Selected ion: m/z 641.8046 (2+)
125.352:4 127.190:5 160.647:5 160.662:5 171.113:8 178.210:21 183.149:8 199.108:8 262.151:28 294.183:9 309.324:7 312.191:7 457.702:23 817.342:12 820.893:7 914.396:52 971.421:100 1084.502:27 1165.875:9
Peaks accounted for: 262.151 -> y2 +SR, 817.342 -> y7, 914.396 -> y8 +P, 457.702 -> y8++, 971.421 -> y9 +G, 1084.502 -> y10 +I, 199.108 -> b2 +TP, 312.191 -> b3 +I, 294.183 -> b3-H2O, 171.113 -> a2
Ranking:
1. TPIGPPNNDDSR, good
Molecular formula: C52H83N17O21
Theoretical neutral mass: 1281.5949 Da
Share of listed intensity explained: 79%
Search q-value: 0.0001
Protein: Homeobox protein cut-like (LOC113503083, A0A7E5WK19)
Location: 459-470
Organism: Trichoplusia ni
Observed mass: 1281.595 Da

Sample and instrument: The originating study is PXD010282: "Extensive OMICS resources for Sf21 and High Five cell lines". The study covers Spodoptera frugiperda and Trichoplusia ni. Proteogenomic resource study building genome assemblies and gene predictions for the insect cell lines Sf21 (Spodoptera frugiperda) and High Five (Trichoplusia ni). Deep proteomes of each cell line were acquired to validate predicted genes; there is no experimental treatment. Sample conditions: strain: High Five; material: cells; extract: tryptic peptides, high pH reversed-phase prefractionated; method: MaxQuant Andromeda peak list, HCD FTMS. Protease: trypsin. Note that fragments of known charge are reported as if singly charged.